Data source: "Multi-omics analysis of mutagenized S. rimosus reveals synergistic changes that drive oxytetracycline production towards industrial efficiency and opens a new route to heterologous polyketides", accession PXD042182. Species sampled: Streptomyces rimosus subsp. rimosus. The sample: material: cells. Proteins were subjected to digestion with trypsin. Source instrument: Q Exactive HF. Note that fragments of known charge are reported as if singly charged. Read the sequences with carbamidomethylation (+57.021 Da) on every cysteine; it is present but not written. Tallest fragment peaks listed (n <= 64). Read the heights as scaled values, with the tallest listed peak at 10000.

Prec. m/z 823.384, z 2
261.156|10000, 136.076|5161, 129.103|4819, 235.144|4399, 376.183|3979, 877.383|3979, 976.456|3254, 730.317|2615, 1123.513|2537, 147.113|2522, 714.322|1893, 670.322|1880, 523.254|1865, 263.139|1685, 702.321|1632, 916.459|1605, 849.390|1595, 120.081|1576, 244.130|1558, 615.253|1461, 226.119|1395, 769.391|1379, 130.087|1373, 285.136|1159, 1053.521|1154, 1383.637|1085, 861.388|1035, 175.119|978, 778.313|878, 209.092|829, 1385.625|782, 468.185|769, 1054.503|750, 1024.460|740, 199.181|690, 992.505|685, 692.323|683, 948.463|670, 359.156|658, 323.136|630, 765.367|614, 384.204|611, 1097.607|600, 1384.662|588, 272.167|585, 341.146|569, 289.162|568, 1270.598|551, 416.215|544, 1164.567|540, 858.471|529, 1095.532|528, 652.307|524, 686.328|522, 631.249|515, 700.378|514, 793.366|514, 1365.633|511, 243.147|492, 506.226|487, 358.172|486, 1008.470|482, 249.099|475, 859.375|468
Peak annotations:
immonium F: 120.081
y1-H2O: 129.103
y1-NH3: 130.087
immonium Y: 136.076
y1: 147.113
a2: 235.144
y2-H2O: 243.147
y2-NH3: 244.130
y2: 261.156
b2: 263.139
int(HF): 285.136
y3-H2O: 358.172
y3-NH3: 359.156
y3: 376.183
int(HFV): 384.204
int(SDQH): 468.185
y4-NH3: 506.226
y4: 523.254
y5: 670.322
y11++: 692.323
a6: 702.321
b6: 730.317
y6: 769.391
a7: 849.390
b7-H2O: 859.375
b7: 877.383
y7: 916.459
a8: 948.463
b8: 976.456
y8: 1053.521
b10: 1270.598
y11-H2O: 1365.633
y11: 1383.637
b11: 1385.625
Leading candidate: VYSDQHFVFFN[Deamidated]NK 0.99
Mods: deamidation on N11; Elemental formula: C78H104N18O22; Calculated mass: 1644.7573 Da; Matched intensity: 74%; Cleavages seen: 9 of 12; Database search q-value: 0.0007; From protein: General stress protein 16U (yceD5, A0ABY3Z090); Protein positions: 54-66; Protein's organism: Streptomyces rimosus; Precursor neutral mass: 1644.753 Da; Order taken from the database: V1-Y2, S3-Q5